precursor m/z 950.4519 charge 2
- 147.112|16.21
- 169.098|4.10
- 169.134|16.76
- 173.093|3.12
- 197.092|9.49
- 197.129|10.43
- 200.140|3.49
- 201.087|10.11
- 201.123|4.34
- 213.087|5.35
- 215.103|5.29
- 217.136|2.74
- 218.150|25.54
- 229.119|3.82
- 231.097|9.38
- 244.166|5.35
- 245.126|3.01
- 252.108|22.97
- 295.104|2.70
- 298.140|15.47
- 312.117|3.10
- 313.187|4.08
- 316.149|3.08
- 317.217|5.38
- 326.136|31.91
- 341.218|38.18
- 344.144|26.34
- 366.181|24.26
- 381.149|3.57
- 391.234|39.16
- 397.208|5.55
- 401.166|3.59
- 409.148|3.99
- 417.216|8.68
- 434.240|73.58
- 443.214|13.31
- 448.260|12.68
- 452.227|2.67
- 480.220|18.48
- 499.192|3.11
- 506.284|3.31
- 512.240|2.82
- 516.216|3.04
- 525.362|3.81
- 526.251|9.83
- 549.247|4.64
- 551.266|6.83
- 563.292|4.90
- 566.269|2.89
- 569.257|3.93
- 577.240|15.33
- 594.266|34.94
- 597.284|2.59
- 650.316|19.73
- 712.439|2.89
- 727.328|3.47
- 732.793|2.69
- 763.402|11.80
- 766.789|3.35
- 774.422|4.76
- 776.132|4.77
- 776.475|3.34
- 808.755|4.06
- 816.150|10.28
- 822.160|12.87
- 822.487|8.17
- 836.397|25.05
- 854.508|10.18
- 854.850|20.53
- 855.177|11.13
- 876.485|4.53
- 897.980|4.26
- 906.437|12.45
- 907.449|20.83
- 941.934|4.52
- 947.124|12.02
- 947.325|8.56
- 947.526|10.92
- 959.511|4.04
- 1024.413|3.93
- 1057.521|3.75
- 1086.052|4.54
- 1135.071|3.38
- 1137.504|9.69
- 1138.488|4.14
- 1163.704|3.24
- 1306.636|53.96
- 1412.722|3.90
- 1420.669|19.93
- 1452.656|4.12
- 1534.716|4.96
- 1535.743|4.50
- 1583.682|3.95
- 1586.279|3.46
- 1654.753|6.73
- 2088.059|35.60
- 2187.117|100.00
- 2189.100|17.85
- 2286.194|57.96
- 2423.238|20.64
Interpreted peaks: y1 147.112 | y2-H2O 200.140 | a2 201.123 | y2 218.150 | b2 229.119 | int LSD-H2O 298.140 | int LSD 316.149 | y3 317.217 | b3 366.181 | int EHN 381.149 | y4 448.260 | a4 452.227 | b4 480.220 | y5 563.292 | a5 566.269 | b10++ 569.257 | b5-NH3 577.240 | b5 594.266 | y6 650.316 | y7 763.402 | y15++ 836.397 | y8 876.485 | p-NH3++ 941.934 | b9 1024.413 | b10 1137.504 | y12 1306.636 | y13 1420.669 | b13 1452.656 | y14 1534.716 | b14 1583.682 | y15-NH3 1654.753
Top candidate: VEHNNPDSMLLSDMVAK, 0.99
Formula: C79H130N22O28S2; Monoisotopic mass: 1898.8866 Da; Precursor error: +1.4 ppm; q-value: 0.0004; Taxon: Nematostella vectensis; Neutral mass: 1898.889 Da

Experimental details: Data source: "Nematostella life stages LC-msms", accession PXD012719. Biological source: Nematostella vectensis. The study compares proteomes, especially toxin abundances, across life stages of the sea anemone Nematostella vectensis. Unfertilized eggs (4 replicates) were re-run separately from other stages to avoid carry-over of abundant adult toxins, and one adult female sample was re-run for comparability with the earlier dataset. Peptides were produced with trypsin as the protease. MS/MS acquired on Q Exactive. Charge deconvolution was applied to those fragments whose charge was readable.